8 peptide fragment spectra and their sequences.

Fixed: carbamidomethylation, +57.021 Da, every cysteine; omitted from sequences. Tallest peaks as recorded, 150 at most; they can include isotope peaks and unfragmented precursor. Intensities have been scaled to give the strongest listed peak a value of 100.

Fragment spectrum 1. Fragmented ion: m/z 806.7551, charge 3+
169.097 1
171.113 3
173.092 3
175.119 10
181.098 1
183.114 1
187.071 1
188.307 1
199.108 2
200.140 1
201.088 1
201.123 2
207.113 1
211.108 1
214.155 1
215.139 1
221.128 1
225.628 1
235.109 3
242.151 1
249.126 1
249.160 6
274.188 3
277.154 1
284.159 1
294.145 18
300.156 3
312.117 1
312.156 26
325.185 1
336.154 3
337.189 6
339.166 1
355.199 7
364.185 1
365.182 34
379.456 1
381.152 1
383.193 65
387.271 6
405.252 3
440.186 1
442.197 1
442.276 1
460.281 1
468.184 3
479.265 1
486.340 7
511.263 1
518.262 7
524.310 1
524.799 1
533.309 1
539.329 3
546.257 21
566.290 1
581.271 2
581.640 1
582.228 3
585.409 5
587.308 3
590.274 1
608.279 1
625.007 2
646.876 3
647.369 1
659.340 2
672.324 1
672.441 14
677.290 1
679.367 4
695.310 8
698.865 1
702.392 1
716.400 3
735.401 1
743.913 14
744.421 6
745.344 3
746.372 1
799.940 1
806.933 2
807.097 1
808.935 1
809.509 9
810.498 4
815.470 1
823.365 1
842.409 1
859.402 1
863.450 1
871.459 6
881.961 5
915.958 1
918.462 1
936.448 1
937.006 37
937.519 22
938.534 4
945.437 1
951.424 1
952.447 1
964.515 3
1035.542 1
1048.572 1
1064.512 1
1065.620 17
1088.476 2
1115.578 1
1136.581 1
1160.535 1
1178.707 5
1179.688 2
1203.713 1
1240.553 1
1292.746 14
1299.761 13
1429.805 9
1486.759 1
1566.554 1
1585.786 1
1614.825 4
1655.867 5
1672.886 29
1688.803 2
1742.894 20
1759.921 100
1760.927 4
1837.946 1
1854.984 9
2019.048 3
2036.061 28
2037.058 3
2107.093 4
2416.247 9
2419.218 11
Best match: (-17.03)-QVTAYISGEGHNIQQHSVVLVR, 99%
Precursor error: -0.7 ppm
Annotated peaks: {"1759.921": "y16", "383.193": "b4", "937.006": "y17(2+)", "365.182": "b4-18", "1672.886": "y15", "2036.061": "y18", "312.156": "b3", "546.257": "b5", "1742.894": "y16-17", "294.145": "b3-18", "1065.620": "y9", "672.441": "y6", "743.913": "y13(2+)", "1292.746": "y11", "175.119": "y1", "1854.984": "y17-18", "1429.805": "y12", "355.199": "a4", "518.262": "a5", "486.340": "y4", "871.459": "y16-18(2+)", "387.271": "y3", "744.421": "y13(2+) iso1", "249.160": "int(YI-28)", "1178.707": "y10", "585.409": "y5", "1655.867": "y15-17", "1760.927": "y16 iso1", "2107.093": "y19", "2019.048": "y18-17", "646.876": "y11(2+)", "336.154": "int(TAY)", "2037.058": "y18 iso1", "405.252": "y7(2+)", "274.188": "y2", "173.092": "int(TA)", "235.109": "int(AY)", "201.123": "int(VT)", "659.340": "b6", "277.154": "int(YI)", "284.159": "a3", "207.113": "int(AY-28)", "214.155": "int(IQ-28)", "381.152": "int(GEGH)", "211.108": "b2", "183.114": "a2", "524.799": "y9-17(2+)", "1240.553": "b12", "735.401": "y13-17(2+)", "746.372": "b7", "187.071": "int(GE)", "364.185": "int(YIS)", "242.151": "int(IQ)", "524.310": "y9-18(2+)", "460.281": "y8-18(2+)", "533.309": "y9(2+)"}

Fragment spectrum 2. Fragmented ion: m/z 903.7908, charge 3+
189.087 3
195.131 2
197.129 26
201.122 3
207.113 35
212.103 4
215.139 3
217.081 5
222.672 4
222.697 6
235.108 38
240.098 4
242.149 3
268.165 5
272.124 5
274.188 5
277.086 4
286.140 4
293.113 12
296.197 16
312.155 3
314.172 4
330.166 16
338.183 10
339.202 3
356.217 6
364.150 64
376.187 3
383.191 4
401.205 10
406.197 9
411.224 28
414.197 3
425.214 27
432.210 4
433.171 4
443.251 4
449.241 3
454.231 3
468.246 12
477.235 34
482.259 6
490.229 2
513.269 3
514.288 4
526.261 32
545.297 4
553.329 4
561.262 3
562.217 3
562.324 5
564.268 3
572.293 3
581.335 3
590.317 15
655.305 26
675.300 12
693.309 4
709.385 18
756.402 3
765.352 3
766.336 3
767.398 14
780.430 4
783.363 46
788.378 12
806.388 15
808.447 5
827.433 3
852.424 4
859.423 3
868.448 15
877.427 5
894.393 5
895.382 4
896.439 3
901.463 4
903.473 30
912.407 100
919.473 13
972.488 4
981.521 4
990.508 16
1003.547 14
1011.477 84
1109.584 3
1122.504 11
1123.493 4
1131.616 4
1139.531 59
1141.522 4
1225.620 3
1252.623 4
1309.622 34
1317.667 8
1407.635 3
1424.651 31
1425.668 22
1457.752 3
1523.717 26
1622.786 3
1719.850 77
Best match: AYEILSELAPVVDGLQVEQETSYR, 99%
Precursor error: -1.4 ppm
Annotated peaks: {"912.407": "y7", "1011.477": "y8", "1719.850": "y15", "364.150": "b3", "1139.531": "y9", "783.363": "y6", "235.108": "b2", "207.113": "a2", "1309.622": "y11", "477.235": "b4", "526.261": "y4", "1424.651": "y12", "411.224": "int(ELAP)", "425.214": "y3", "655.305": "y5", "197.129": "int(PV)", "1523.717": "y13", "296.197": "int(PVV)", "990.508": "b9", "330.166": "int(LSE)", "806.388": "b7", "590.317": "b5", "919.473": "b8", "293.113": "int(YE)", "468.246": "int(PVVDG)", "788.378": "b7-18", "1122.504": "y9-17", "401.205": "int(SELA)", "338.183": "y2", "406.197": "int(YEI)", "356.217": "int(EIL)", "894.393": "y7-18", "217.081": "int(SE)", "268.165": "int(APV)", "272.124": "int(VDG)", "562.324": "a5", "895.382": "y7-17", "286.140": "int(DGL)", "314.172": "int(ELA)", "443.251": "int(EILS)", "901.463": "b8-18", "1252.623": "y10", "242.149": "int(LQ)", "414.197": "int(DGLQ)", "1622.786": "y14", "449.241": "a4", "201.122": "int(LS)", "766.336": "y6-17", "312.155": "int(LSE-18)", "765.352": "y6-18", "1457.752": "b14", "1407.635": "y12-17", "561.262": "y9-18(2+)", "189.087": "int(TS)"}

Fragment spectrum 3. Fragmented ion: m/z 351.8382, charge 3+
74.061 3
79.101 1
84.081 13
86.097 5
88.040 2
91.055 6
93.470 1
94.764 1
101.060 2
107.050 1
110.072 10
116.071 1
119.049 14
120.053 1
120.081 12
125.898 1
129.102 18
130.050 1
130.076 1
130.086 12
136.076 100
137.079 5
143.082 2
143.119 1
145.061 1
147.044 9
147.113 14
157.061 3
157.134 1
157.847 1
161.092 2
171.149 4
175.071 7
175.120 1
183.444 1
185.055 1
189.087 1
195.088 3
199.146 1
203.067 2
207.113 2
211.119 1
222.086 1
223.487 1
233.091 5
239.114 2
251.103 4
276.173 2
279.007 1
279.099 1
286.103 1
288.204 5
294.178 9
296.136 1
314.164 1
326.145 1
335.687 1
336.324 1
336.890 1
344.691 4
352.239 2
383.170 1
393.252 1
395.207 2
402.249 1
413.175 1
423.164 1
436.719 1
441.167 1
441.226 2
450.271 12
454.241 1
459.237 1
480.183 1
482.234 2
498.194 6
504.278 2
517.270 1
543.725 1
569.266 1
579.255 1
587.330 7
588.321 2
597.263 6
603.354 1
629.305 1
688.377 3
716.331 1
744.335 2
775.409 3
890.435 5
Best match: YDSTHGVFK, 99%
Precursor error: +0.1 ppm
Annotated peaks: {"136.076": "Imm-Y", "129.102": "y1-18", "147.113": "y1", "84.081": "Imm-K-17", "130.086": "y1-17", "120.081": "Imm-F", "450.271": "y4", "110.072": "Imm-H", "294.178": "y2", "175.071": "int(DS-28)", "587.330": "y5", "137.079": "Imm-Y iso1", "890.435": "y8", "251.103": "a2", "344.691": "y6(2+)", "195.088": "int(HG)", "74.061": "y1(2+)", "688.377": "y6", "775.409": "y7", "239.114": "int(TH)", "203.067": "int(DS)", "88.040": "Imm-D", "161.092": "int(ST-28)", "395.207": "int(THGV)", "441.226": "int(HGVF)", "279.099": "b2", "296.136": "int(THG)", "436.719": "y8-18(2+)", "393.252": "y3", "335.687": "y6-18(2+)", "211.119": "int(TH-28)", "189.087": "int(ST)", "185.055": "int(DS-18)", "326.145": "int(STH)"}

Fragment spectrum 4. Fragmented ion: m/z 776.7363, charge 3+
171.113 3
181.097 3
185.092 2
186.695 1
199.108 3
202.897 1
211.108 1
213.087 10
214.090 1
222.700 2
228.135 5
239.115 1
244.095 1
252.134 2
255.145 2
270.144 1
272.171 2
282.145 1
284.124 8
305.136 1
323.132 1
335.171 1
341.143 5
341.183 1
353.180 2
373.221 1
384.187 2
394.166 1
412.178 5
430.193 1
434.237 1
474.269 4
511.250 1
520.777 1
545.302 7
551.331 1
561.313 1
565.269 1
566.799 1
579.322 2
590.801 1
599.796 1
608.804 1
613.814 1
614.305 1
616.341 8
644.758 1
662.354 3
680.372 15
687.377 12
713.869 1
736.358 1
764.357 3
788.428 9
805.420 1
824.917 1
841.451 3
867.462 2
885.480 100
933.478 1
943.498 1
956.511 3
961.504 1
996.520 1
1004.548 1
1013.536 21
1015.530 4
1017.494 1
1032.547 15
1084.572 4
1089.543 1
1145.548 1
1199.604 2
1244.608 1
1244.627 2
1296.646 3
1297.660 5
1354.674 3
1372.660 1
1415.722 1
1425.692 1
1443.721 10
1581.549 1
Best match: VQLTHTPPSAPDAGAPTAAATTPR, 99%
Precursor error: +0.0 ppm
Taxon: Verticillium dahliae
Annotated peaks: {"885.480": "y9", "1013.536": "y11", "1032.547": "b10", "680.372": "b6", "687.377": "y7", "213.087": "int(PD)", "1443.721": "b15", "788.428": "y8", "284.124": "int(APD)", "616.341": "y6", "545.302": "y5", "341.143": "int(PDAG)", "228.135": "b2", "1297.660": "b13-18", "1084.572": "y12", "1015.530": "b10-17", "474.269": "y4", "199.108": "int(TP)", "171.113": "int(TP-28)", "1296.646": "y14", "662.354": "b6-18", "1354.674": "b14-18", "181.097": "int(TP-18)", "956.511": "y10", "867.462": "y9-18", "252.134": "int(APT-18)", "579.322": "b5", "272.171": "y2", "353.180": "int(PPSA)", "255.145": "y2-17", "1199.604": "y13", "185.092": "int(PS)", "1244.627": "b12", "943.498": "b9-18", "373.221": "y3", "824.917": "y18(2+)", "270.144": "int(APT)", "341.183": "int(APTA)", "551.331": "a5", "211.108": "b2-17", "1415.722": "a15", "1004.548": "a10", "239.115": "int(TH)", "561.313": "b5-18", "282.145": "int(PPS)", "614.305": "b12-17(2+)", "996.520": "y11-17", "961.504": "b9", "244.095": "int(DAG)", "434.237": "y9-18(2+)", "214.090": "int(PD) iso1", "613.814": "b12-18(2+)"}

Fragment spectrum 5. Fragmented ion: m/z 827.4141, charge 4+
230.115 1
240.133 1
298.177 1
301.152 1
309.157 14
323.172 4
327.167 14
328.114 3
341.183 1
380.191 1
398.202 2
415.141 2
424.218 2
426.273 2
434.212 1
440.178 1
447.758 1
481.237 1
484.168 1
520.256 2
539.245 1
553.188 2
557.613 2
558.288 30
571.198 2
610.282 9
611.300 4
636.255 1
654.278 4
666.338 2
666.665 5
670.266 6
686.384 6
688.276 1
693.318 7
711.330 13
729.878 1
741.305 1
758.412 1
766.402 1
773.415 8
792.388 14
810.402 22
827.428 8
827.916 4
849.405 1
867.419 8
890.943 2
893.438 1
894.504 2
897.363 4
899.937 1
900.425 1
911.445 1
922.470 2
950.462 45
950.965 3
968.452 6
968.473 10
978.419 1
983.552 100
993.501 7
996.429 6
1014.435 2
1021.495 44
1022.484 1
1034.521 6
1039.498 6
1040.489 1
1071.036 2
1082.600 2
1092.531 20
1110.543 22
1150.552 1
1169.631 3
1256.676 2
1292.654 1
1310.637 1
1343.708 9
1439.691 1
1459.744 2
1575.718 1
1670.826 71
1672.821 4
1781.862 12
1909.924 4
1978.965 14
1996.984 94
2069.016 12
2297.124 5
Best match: TVPPQTGETVGTAAPTQPDDSSSVPLSKPGGEKA, 99%
Precursor error: +0.3 ppm
Taxon: Verticillium dahliae
Annotated peaks: {"983.552": "y10", "1996.984": "y20", "1670.826": "y17", "950.462": "y19(2+)", "558.288": "y6", "810.402": "b8", "309.157": "int(PQT-18)", "792.388": "b8-18", "327.167": "int(PQT)", "1978.965": "y20-18", "1781.862": "y18-17", "610.282": "int(PPQTGE)", "1343.708": "y14", "773.415": "y8", "993.501": "b10-17", "1034.521": "y21(2+)", "686.384": "y7", "2297.124": "y24", "323.172": "int(PPQ)", "950.965": "y19(2+) iso1", "328.114": "int(PDD)", "1169.631": "y12", "424.218": "int(PPQT)", "666.338": "y20(3+)", "398.202": "int(APTQ)", "426.273": "int(PLSK)", "557.613": "y17(3+)", "890.943": "y18-18(2+)", "1082.600": "y11", "1256.676": "y13", "298.177": "b3", "240.133": "int(AAP)", "1310.637": "b14", "911.445": "b9", "230.115": "int(QT)", "341.183": "int(TAAP)", "539.245": "int(PTQPD)", "1150.552": "b12-18", "301.152": "int(GTAA)", "893.438": "b9-18", "1292.654": "b14-18", "481.237": "int(PPQTG)", "899.937": "y18(2+)", "729.878": "y15(2+)"}

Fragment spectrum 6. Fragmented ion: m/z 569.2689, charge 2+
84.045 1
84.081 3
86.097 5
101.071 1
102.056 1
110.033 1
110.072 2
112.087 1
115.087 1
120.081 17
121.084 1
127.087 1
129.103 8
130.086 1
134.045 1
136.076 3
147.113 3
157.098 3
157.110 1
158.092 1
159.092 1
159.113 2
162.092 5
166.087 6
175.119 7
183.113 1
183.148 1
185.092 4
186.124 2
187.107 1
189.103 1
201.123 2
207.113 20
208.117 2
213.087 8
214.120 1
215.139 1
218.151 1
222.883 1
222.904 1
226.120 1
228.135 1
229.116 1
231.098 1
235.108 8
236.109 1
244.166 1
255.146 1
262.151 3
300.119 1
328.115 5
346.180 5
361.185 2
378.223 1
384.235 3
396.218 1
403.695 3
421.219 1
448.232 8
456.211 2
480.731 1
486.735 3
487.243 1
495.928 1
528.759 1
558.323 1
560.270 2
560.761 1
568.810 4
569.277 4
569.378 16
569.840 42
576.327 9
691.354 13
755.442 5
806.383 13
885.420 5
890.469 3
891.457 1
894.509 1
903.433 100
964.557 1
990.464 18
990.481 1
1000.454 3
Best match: FSPDDKWSR, 99%
Precursor error: -1.6 ppm
Taxon: Verticillium dahliae
Annotated peaks: {"903.433": "y7", "207.113": "a2", "990.464": "y8", "120.081": "Imm-F", "806.383": "y6", "691.354": "y5", "576.327": "y4", "235.108": "b2", "213.087": "int(PD)", "448.232": "y3", "175.119": "y1", "885.420": "y7-18", "346.180": "y5(2+)", "328.115": "int(PDD)", "185.092": "int(SP)", "403.695": "y6(2+)", "84.081": "Imm-K-17", "157.098": "int(SP-28)", "262.151": "y2", "486.735": "y8-18(2+)", "456.211": "int(PDDK)", "208.117": "a2 iso1", "560.270": "p-18(2+)", "112.087": "Imm-R-17", "159.092": "Imm-W", "560.761": "p-17(2+)", "158.092": "y1-17", "558.323": "y4-18", "121.084": "Imm-F iso1", "157.110": "y1-18", "300.119": "int(SPD)", "236.109": "b2 iso1"}

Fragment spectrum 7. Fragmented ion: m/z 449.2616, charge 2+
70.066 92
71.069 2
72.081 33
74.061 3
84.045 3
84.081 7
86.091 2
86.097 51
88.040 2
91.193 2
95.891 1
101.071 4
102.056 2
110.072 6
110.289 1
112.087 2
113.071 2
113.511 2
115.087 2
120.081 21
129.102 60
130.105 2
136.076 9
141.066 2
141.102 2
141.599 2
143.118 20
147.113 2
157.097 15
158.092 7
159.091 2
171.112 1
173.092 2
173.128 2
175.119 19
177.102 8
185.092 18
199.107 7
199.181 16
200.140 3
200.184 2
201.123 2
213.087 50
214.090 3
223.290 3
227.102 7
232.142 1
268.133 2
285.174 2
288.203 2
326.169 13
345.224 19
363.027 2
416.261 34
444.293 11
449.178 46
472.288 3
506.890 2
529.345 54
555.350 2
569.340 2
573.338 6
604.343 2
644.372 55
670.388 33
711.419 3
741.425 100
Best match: GVPDLAGLR, 99%
Precursor error: +0.8 ppm
Taxon: Verticillium dahliae
Annotated peaks: {"741.425": "y7", "70.066": "Imm-P", "129.102": "a2", "644.372": "y6", "529.345": "y5", "86.097": "Imm-L/I", "213.087": "int(PD)", "416.261": "y4", "72.081": "Imm-V", "143.118": "int(GL-28)", "345.224": "y3", "175.119": "y1", "185.092": "int(PD-28)", "157.097": "b2", "326.169": "int(PDL)", "158.092": "y1-17", "214.090": "int(PD) iso1", "88.040": "Imm-D", "71.069": "Imm-P iso1", "112.087": "Imm-R-17", "130.105": "a2 iso1", "288.203": "y2", "171.112": "int(GL)"}

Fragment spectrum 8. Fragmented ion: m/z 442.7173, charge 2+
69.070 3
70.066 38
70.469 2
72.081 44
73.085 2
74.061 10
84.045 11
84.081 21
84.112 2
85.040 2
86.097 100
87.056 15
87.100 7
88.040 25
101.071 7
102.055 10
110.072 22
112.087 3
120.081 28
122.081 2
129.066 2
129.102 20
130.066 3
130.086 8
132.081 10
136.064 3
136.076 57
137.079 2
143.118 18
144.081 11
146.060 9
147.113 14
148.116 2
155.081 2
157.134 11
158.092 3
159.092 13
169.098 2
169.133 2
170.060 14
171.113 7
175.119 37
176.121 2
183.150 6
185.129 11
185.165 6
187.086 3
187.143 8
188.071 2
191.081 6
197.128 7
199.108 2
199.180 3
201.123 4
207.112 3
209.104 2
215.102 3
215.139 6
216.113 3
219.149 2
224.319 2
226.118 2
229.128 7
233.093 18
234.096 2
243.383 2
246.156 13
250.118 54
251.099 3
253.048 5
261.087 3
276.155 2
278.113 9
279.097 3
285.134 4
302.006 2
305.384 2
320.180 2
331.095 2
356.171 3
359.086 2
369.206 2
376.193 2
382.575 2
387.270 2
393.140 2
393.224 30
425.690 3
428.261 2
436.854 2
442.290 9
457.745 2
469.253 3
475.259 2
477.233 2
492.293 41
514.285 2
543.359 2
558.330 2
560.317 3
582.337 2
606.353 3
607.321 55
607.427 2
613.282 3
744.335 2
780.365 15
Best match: NYDVFAR, 98%
Precursor error: +1.4 ppm
Annotated peaks: {"136.076": "Imm-Y", "607.321": "y5", "250.118": "a2", "72.081": "Imm-V", "492.293": "y4", "175.119": "y1", "393.224": "y3", "120.081": "Imm-F", "88.040": "Imm-D", "87.056": "a1", "246.156": "y2", "278.113": "b2", "229.128": "y2-17", "112.087": "Imm-R-17", "158.092": "y1-17", "261.087": "b2-17", "215.102": "int(DV)", "279.097": "int(YD)", "393.140": "b3", "137.079": "Imm-Y iso1", "73.085": "Imm-V iso1", "176.121": "y1 iso1"}

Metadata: Source organism: Verticillium dahliae JR2. Proteolysis: trypsin. Instrument of acquisition: Q Exactive HF. Charge deconvolution was applied to those fragments whose charge was readable.